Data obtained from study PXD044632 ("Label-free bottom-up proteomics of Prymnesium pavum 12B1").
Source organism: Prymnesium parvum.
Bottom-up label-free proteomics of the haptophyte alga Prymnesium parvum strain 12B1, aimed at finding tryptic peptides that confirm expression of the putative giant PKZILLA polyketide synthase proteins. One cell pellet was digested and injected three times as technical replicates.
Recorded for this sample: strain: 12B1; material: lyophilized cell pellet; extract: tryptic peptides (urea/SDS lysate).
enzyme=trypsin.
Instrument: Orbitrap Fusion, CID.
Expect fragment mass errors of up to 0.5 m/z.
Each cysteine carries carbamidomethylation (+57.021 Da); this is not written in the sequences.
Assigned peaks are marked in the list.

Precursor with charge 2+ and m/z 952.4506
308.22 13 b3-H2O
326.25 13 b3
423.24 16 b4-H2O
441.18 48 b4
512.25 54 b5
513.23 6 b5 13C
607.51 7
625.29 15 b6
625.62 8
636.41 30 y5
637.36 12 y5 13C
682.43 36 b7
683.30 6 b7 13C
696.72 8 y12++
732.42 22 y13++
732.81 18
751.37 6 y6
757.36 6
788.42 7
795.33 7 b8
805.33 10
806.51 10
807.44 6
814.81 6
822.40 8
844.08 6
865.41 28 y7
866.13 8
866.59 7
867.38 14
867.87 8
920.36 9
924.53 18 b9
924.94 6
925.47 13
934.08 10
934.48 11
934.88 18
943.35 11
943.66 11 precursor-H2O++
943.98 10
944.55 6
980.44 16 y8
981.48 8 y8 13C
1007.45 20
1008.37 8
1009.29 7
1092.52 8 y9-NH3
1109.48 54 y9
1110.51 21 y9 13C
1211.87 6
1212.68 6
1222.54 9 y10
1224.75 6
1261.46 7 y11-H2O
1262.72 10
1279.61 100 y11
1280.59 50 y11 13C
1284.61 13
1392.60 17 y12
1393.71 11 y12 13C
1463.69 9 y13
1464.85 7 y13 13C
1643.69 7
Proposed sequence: [Formyl]-PSLDAIGIEDNDGFKER, probability 85%
Chemical formula: C81H126N22O31 | Intensity explained: 69% | Backbone bonds with an ion: 10 of 16 | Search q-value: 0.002 | Protein match: AAA domain-containing protein (AB1Y20_020639, A0AB34JVR8) | Residues: 2-18 | Species: Prymnesium parvum | Neutral mass: 1902.887 Da | Residues whose order the peaks leave open: P1-L3, G13-R17